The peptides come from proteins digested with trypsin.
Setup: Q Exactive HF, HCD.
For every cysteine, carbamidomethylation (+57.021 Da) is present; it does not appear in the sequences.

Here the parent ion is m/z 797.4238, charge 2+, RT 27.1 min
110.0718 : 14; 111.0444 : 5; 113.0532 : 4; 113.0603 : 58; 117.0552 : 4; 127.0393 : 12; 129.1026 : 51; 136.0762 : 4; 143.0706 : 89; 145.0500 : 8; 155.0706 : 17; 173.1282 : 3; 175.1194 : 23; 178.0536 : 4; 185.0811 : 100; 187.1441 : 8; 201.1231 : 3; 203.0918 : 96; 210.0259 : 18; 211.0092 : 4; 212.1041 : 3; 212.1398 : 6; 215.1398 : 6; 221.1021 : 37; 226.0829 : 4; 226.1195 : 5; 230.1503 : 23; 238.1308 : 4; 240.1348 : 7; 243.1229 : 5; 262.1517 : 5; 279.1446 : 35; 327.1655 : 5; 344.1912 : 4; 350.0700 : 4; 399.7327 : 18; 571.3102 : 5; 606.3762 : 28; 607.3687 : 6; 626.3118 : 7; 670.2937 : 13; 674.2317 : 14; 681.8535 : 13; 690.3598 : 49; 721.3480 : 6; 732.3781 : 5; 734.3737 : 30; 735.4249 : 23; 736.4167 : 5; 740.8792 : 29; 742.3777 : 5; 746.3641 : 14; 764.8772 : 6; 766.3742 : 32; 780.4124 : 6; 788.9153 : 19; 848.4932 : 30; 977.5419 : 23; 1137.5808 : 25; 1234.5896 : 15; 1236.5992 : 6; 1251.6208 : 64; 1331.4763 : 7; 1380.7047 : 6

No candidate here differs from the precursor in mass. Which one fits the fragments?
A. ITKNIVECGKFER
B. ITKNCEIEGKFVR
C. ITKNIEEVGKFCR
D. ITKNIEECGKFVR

Option B.

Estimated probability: 0.99
Assigned peaks: 175.1194 = y1; 187.1441 = a2; 215.1398 = b2; 344.1912 = TKN internal; 606.3762 = y5; 626.3118 = y10++; 681.8535 = y11-NH3++; 690.3598 = y11++; 732.3781 = y12-NH3++; 735.4249 = y6; 740.8792 = y12++; 746.3641 = b6; 788.9153 = p-NH3++; 848.4932 = y7; 977.5419 = y8; 1137.5808 = y9; 1234.5896 = y10-NH3; 1251.6208 = y10